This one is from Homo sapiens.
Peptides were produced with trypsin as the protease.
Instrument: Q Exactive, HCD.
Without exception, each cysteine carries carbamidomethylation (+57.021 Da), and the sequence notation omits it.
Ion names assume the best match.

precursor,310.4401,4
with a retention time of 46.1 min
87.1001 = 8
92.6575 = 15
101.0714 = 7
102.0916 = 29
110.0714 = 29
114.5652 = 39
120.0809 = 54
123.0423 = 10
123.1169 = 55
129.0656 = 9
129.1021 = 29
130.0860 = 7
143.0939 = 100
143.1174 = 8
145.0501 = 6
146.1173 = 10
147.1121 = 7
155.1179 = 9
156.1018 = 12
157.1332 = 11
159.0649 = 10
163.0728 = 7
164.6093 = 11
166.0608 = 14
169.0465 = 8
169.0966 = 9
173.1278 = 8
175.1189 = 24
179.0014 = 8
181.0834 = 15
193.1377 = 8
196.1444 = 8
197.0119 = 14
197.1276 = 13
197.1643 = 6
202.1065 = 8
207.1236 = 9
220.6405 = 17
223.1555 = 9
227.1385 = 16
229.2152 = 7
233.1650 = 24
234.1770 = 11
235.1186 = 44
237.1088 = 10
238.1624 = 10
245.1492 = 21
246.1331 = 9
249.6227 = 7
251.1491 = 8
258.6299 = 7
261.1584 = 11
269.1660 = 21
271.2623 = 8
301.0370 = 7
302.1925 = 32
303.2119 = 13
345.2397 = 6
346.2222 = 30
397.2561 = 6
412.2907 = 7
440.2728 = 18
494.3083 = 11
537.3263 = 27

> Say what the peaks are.
immonium Q (101.0714); immonium H (110.0714); immonium F (120.0809); y1 (175.1189); y3^2 (220.6405); a2 (233.1650); b2 (261.1584); y4^2 (269.1660); y2 (303.2119); y3 (440.2728); y4 (537.3263)

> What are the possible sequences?
LFTVQIPHKR
Probability: 0.99

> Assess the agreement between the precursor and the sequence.
Theoretical m/z = 310.4397, thus error = +1.4 ppm.

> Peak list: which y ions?
y1, y2, y3 and y4.

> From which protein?
Guanine nucleotide-exchange factor SEC12 (PREB, Q9HCU5), residues 264 to 273.